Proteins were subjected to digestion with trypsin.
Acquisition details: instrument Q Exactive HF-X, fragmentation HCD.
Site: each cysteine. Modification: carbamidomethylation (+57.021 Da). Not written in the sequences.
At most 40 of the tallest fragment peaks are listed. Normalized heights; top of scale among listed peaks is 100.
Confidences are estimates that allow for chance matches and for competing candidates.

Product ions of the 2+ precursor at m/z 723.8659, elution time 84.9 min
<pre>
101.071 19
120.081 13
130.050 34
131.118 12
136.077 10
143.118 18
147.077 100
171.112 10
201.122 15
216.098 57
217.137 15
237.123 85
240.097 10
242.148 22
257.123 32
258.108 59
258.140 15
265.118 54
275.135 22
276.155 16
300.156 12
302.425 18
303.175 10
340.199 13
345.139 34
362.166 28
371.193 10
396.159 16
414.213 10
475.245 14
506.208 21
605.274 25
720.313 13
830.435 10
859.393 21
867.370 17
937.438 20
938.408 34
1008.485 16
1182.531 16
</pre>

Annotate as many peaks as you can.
[(147.08, "y1"), (275.14, "y2"), (362.17, "y3"), (475.25, "y4"), (242.15, "b2"), (371.19, "b3"), (859.39, "b7"), (130.05, "y1-17"), (257.12, "y2-18"), (258.11, "y2-17"), (345.14, "y3-17"), (414.21, "int. NWL"), (101.07, "immonium Q")]

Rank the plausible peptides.
LQETSNWLLSQQ (confident, 99%)

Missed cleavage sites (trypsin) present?
None present.